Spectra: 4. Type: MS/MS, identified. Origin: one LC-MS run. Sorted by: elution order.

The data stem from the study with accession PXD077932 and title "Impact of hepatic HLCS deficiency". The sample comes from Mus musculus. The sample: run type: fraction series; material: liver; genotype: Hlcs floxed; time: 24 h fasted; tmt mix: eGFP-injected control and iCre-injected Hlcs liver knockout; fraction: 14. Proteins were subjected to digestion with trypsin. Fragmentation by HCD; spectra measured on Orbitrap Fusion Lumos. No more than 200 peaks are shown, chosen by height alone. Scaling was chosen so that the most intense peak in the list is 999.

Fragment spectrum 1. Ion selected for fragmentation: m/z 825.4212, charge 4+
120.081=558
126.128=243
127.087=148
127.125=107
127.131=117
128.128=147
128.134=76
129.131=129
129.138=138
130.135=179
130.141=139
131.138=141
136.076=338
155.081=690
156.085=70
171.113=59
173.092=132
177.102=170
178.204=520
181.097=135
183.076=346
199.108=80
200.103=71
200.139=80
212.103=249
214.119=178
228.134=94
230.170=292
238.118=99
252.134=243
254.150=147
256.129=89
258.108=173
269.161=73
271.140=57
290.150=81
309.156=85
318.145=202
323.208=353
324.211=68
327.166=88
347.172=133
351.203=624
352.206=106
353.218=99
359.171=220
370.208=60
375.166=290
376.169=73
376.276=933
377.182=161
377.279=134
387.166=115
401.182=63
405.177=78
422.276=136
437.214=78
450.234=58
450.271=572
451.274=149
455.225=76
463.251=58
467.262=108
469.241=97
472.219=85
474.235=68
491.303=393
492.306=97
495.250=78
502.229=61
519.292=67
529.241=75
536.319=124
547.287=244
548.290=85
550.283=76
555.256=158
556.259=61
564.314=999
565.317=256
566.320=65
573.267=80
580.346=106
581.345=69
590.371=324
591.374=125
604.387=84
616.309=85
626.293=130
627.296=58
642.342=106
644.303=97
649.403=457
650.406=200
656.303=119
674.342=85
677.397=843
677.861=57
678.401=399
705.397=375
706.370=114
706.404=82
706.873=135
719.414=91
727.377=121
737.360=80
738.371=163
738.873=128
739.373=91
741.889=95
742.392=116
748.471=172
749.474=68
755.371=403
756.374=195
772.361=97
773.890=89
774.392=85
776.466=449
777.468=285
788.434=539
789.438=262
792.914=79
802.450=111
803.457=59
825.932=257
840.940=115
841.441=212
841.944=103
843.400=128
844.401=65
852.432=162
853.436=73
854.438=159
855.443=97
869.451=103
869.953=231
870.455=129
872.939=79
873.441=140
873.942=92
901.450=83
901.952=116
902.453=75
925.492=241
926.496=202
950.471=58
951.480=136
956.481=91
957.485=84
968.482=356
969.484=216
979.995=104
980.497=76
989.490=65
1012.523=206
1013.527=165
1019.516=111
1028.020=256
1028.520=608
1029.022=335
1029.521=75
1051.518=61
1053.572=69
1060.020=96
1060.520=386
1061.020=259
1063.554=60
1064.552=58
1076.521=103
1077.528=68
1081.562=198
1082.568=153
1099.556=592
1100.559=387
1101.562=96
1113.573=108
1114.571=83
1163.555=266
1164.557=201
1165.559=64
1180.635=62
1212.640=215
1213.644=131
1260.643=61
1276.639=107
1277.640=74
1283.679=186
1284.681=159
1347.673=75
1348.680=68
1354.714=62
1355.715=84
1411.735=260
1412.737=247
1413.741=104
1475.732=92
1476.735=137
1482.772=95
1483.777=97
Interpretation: EAGFPPGVVNIVPGYGPTAGAAISSHM(ox)DVDK(tmt)
Confidence: 0.99
Identified fragments: 376.276 = y1 | 491.303 = y2 | 590.371 = y3 | 705.397 = y4 | 852.432 = y5 | 989.490 = y6 | 495.250 = y6++ | 1076.521 = y7 | 1163.555 = y8 | 1276.639 = y9 | 1347.673 = y10 | 674.342 = y10++ | 1475.732 = y12 | 738.371 = y12++ | 773.890 = y13++ | 872.939 = y15++ | 901.450 = y16++ | 1060.020 = y19++ | 258.108 = b3 | 405.177 = b4 | 502.229 = b5 | 656.303 = b7 | 755.371 = b8 | 854.438 = b9 | 968.482 = b10 | 1081.562 = b11 | 1180.635 = b12 | 788.434 = y5-CH4SO | 925.492 = y6-CH4SO | 463.251 = y6-CH4SO++ | 1012.523 = y7-CH4SO | 1099.556 = y8-CH4SO | 1212.640 = y9-CH4SO | 1283.679 = y10-CH4SO | 642.342 = y10-CH4SO++ | 1354.714 = y11-CH4SO | 1411.735 = y12-CH4SO | 706.370 = y12-CH4SO++ | 1482.772 = y13-CH4SO | 741.889 = y13-CH4SO++ | 840.940 = y15-CH4SO++ | 869.451 = y16-CH4SO++ | 1028.020 = y19-CH4SO++ | 183.076 = b2-H2O | 387.166 = b4-H2O | 737.360 = b8-H2O | 950.471 = b10-H2O | 1063.554 = b11-H2O | 173.092 = a2 | 377.182 = a4 | 474.235 = a5 | 727.377 = a8 | 1053.572 = a11 | 200.103 = int. AGA | 238.118 = int. GPT-H2O | 252.134 = int. PPG | 254.150 = int. PGV | 256.129 = int. GPT | 271.140 = int. AGAA | 318.145 = int. PGY | 327.166 = int. GPTA | 351.203 = int. PPGV | 353.218 = int. PGVV | 370.208 = int. GVVN | 375.166 = int. PGYG | 450.271 = int. PPGVV | 467.262 = int. PGVVN | 469.241 = int. PTAGAA | 472.219 = int. PGYGP | 564.314 = int. PPGVVN | 573.267 = int. PGYGPT | 580.346 = int. PGVVNI | 120.081 = imm. F | 136.076 = imm. Y | 230.170 = cleaved tag | 126.128 = reporter ion | 127.125 = reporter ion | 127.131 = reporter ion | 128.128 = reporter ion | 128.134 = reporter ion | 129.131 = reporter ion | 129.138 = reporter ion | 130.135 = reporter ion | 130.141 = reporter ion | 131.138 = reporter ion | 352.206 = int. PPGV 13C | 376.169 = int. PGYG 13C | 377.279 = y1 13C | 451.274 = int. PPGVV 13C | 492.306 = y2 13C | 565.317 = int. PPGVVN 13C | 566.320 = int. PPGVVN 13C2 | 581.345 = int. PGVVNI 13C | 591.374 = y3 13C | 706.404 = y4 13C | 706.873 = y12-CH4SO++ 13C | 738.873 = y12++ 13C | 739.373 = y12++ 13C2 | 742.392 = y13-CH4SO++ 13C | 756.374 = b8 13C | 774.392 = y13++ 13C | 789.438 = y5-CH4SO 13C | 841.441 = y15-CH4SO++ 13C | 841.944 = y15-CH4SO++ 13C2 | 853.436 = y5 13C | 855.443 = b9 13C | 873.441 = y15++ 13C | 873.942 = y15++ 13C2 | 901.952 = y16++ 13C | 902.453 = y16++ 13C2 | 926.496 = y6-CH4SO 13C | 969.484 = b10 13C | 1013.527 = y7-CH4SO 13C | 1028.520 = y19-CH4SO++ 13C | 1029.022 = y19-CH4SO++ 13C2 | 1029.521 = y19-CH4SO++ 13C3 | 1064.552 = b11-H2O 13C | 1077.528 = y7 13C | 1082.568 = b11 13C | 1100.559 = y8-CH4SO 13C | 1101.562 = y8-CH4SO 13C2 | 1164.557 = y8 13C | 1165.559 = y8 13C2 | 1213.644 = y9-CH4SO 13C | 1277.640 = y9 13C | 1284.681 = y10-CH4SO 13C | 1348.680 = y10 13C | 1355.715 = y11-CH4SO 13C | 1412.737 = y12-CH4SO 13C | 1413.741 = y12-CH4SO 13C2 | 1476.735 = y12 13C | 1483.777 = y13-CH4SO 13C

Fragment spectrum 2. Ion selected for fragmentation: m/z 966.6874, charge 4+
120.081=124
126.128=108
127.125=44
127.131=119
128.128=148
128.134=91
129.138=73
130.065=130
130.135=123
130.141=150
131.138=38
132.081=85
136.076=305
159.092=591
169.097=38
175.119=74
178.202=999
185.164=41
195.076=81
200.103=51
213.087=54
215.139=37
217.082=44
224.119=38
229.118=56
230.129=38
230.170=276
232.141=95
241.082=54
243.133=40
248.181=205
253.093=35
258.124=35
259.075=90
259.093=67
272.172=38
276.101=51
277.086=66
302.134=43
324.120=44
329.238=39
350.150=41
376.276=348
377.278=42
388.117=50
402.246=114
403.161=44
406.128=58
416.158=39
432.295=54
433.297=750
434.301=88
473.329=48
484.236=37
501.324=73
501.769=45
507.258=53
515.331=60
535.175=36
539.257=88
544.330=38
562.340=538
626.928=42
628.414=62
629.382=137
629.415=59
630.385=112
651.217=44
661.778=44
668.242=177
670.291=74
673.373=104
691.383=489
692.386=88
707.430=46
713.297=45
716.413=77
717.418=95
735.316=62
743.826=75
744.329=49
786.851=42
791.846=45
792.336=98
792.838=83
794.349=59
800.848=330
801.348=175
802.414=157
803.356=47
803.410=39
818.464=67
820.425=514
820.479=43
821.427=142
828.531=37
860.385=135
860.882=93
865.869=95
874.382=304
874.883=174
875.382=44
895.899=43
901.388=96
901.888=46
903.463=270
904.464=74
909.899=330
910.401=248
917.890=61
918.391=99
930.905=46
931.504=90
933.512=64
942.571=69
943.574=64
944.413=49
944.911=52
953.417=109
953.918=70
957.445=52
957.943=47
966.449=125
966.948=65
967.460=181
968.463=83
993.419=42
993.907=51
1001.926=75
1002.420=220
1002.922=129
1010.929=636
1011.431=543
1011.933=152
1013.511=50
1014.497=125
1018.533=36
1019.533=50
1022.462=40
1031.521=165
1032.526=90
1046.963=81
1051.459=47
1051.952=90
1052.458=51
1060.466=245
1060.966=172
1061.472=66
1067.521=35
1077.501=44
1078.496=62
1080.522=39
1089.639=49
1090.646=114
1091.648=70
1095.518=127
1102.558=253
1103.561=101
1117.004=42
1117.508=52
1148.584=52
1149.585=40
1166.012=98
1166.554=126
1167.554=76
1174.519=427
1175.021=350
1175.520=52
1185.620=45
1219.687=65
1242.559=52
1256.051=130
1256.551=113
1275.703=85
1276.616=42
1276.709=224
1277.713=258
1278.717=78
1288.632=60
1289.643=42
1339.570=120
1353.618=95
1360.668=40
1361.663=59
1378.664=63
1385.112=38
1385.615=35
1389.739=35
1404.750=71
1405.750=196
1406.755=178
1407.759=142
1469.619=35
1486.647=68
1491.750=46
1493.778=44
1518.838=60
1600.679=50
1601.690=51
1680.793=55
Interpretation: (tmt)-WNDHDSPEEFNFASDVLDYWAQM(ox)EEEGK(tmt) picked at isotope +1
Confidence: 0.99
Identified fragments: 376.276 = y1 | 433.297 = y2 | 562.340 = y3 | 691.383 = y4 | 820.425 = y5 | 484.236 = y6++ | 1095.518 = y7 | 1166.554 = y8 | 1339.570 = b9 | 670.291 = b9++ | 1486.647 = b10 | 743.826 = b10++ | 1600.679 = b11 | 800.848 = b11++ | 874.382 = b12++ | 909.899 = b13++ | 953.417 = b14++ | 1010.929 = b15++ | 1060.466 = b16++ | 1117.004 = b17++ | 1174.519 = b18++ | 1256.051 = b19++ | 544.330 = y3-H2O | 673.373 = y4-H2O | 802.414 = y5-H2O | 903.463 = y6-CH4SO | 1031.521 = y7-CH4SO | 1077.501 = y7-H2O | 1078.496 = y7-NH3 | 539.257 = y7-H2O++ | 1102.558 = y8-CH4SO | 1288.632 = y9-CH4SO | 661.778 = b9-NH3++ | 1469.619 = b10-NH3 | 735.316 = b10-NH3++ | 791.846 = b11-H2O++ | 792.336 = b11-NH3++ | 865.869 = b12-NH3++ | 901.388 = b13-NH3++ | 944.413 = b14-H2O++ | 1001.926 = b15-H2O++ | 1002.420 = b15-NH3++ | 1051.459 = b16-H2O++ | 1051.952 = b16-NH3++ | 1166.012 = b18-NH3++ | 200.103 = int. AQ | 229.118 = int. LD | 230.129 = int. WA-CO | 241.082 = int. EE-H2O | 253.093 = int. DH | 258.124 = int. WA | 259.075 = int. M(ox)E-H2O | 259.093 = int. EE | 276.101 = int. QM(ox) | 277.086 = int. M(ox)E | 302.134 = int. SDV | 350.150 = int. YW | 388.117 = int. M(ox)EE-H2O | 406.128 = int. M(ox)EE | 535.175 = int. M(ox)EEE | 120.081 = imm. F | 136.076 = imm. Y | 159.092 = imm. W | 230.170 = cleaved tag | 126.128 = reporter ion | 127.125 = reporter ion | 127.131 = reporter ion | 128.128 = reporter ion | 128.134 = reporter ion | 129.138 = reporter ion | 130.135 = reporter ion | 130.141 = reporter ion | 131.138 = reporter ion | 377.278 = y1 13C | 434.301 = y2 13C | 692.386 = y4 13C | 744.329 = b10++ 13C | 792.838 = b11-NH3++ 13C | 801.348 = b11++ 13C | 803.410 = y5-H2O 13C | 821.427 = y5 13C | 874.883 = b12++ 13C | 875.382 = b12++ 13C2 | 901.888 = b13-NH3++ 13C | 904.464 = y6-CH4SO 13C | 910.401 = b13++ 13C | 944.911 = b14-H2O++ 13C | 953.918 = b14++ 13C | 1002.922 = b15-NH3++ 13C | 1011.431 = b15++ 13C | 1011.933 = b15++ 13C2 | 1032.526 = y7-CH4SO 13C | 1052.458 = b16-NH3++ 13C | 1060.966 = b16++ 13C | 1061.472 = b16++ 13C2 | 1103.561 = y8-CH4SO 13C | 1117.508 = b17++ 13C | 1167.554 = y8 13C | 1175.021 = b18++ 13C | 1175.520 = b18++ 13C2 | 1256.551 = b19++ 13C | 1289.643 = y9-CH4SO 13C | 1601.690 = b11 13C

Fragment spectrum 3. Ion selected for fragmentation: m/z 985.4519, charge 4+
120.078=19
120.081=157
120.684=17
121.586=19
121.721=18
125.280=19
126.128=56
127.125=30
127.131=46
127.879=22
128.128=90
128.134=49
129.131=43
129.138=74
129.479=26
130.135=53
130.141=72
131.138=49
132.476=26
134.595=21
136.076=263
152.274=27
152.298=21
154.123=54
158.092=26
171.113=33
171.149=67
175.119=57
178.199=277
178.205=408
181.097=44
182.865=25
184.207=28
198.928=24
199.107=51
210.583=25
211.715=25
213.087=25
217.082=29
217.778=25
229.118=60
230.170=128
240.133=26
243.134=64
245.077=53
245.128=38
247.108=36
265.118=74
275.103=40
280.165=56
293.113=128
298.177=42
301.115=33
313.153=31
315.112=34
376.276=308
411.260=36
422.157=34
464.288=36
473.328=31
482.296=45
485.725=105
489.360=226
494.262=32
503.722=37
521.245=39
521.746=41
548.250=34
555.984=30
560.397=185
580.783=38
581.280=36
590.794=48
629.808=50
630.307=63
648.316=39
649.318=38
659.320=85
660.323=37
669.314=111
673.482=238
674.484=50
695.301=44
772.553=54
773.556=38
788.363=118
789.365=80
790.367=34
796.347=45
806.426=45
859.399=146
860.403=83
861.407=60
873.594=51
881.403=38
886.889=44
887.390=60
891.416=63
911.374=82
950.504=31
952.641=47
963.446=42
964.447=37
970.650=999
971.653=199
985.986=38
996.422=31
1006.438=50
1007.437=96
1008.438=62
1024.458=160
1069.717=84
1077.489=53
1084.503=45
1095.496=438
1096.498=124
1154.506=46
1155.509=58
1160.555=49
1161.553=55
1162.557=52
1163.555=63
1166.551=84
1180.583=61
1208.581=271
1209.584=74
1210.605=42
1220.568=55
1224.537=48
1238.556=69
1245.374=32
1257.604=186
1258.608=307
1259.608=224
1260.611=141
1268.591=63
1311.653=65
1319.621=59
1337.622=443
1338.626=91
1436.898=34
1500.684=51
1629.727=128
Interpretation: (tmt)-AAGDDEAM(ox)FIDENFC(cam)TALEYGLPPTAGWGMGIDR picked at isotope +3
Confidence: 0.90
Identified fragments: 175.119 = y1 | 648.316 = y6 | 891.416 = y8 | 1160.555 = y11 | 580.783 = y11++ | 1257.604 = y12 | 659.320 = b5 | 788.363 = b6 | 859.399 = b7 | 1006.438 = b8 | 158.092 = y1-NH3 | 630.307 = y6-H2O | 411.260 = b3-H2O | 120.081 = imm. F | 136.076 = imm. Y | 230.170 = cleaved tag | 126.128 = reporter ion | 127.125 = reporter ion | 127.131 = reporter ion | 128.128 = reporter ion | 128.134 = reporter ion | 129.131 = reporter ion | 129.138 = reporter ion | 130.135 = reporter ion | 130.141 = reporter ion | 131.138 = reporter ion | 581.280 = y11++ 13C | 649.318 = y6 13C | 660.323 = b5 13C | 789.365 = b6 13C | 790.367 = b6 13C2 | 860.403 = b7 13C | 861.407 = b7 13C2 | 1007.437 = b8 13C | 1008.438 = b8 13C2 | 1161.553 = y11 13C | 1162.557 = y11 13C2 | 1163.555 = y11 13C3 | 1258.608 = y12 13C | 1259.608 = y12 13C2 | 1260.611 = y12 13C3

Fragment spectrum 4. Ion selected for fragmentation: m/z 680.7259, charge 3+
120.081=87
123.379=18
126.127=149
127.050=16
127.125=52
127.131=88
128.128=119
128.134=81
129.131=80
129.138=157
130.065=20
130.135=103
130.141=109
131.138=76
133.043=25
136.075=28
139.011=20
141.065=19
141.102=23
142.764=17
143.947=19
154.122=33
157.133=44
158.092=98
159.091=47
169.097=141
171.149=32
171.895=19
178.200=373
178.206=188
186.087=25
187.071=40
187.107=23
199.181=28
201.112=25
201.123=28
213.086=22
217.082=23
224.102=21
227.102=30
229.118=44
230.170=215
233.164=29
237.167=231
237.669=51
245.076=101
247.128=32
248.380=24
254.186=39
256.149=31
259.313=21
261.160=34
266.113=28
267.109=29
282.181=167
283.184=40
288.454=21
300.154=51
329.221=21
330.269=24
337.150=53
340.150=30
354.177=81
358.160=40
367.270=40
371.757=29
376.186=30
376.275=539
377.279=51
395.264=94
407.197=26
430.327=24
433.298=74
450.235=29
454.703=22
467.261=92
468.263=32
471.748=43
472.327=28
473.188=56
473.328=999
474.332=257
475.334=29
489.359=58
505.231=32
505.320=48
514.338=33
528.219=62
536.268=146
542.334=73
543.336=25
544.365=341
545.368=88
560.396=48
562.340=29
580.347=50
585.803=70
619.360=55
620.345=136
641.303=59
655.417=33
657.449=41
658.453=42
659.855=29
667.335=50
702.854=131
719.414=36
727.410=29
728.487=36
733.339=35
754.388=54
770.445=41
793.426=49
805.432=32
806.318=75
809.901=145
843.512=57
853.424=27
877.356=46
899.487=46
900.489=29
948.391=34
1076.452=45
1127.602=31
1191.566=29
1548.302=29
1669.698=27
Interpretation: NAPAIIFIDELDAIAPK(tmt)
Confidence: 0.99
Identified fragments: 376.275 = y1 | 473.328 = y2 | 237.167 = y2++ | 544.365 = y3 | 657.449 = y4 | 728.487 = y5 | 843.512 = y6 | 186.087 = b2 | 354.177 = b4 | 467.261 = b5 | 580.347 = b6 | 727.410 = b7 | 266.113 = b3-NH3 | 337.150 = b4-NH3 | 450.235 = b5-NH3 | 562.340 = b6-H2O | 158.092 = a2 | 282.181 = int. PAI | 300.154 = int. LDA | 340.150 = int. IDE-H2O | 358.160 = int. IDE | 376.186 = int. FID | 395.264 = int. PAII | 473.188 = int. DELD | 505.231 = int. FIDE | 542.334 = int. PAIIF | 655.417 = int. PAIIFI | 120.081 = imm. F | 230.170 = cleaved tag | 126.127 = reporter ion | 127.125 = reporter ion | 127.131 = reporter ion | 128.128 = reporter ion | 128.134 = reporter ion | 129.131 = reporter ion | 129.138 = reporter ion | 130.135 = reporter ion | 130.141 = reporter ion | 131.138 = reporter ion | 237.669 = y2++ 13C | 283.184 = int. PAI 13C | 377.279 = y1 13C | 468.263 = b5 13C | 474.332 = y2 13C | 475.334 = y2 13C2 | 543.336 = int. PAIIF 13C | 545.368 = y3 13C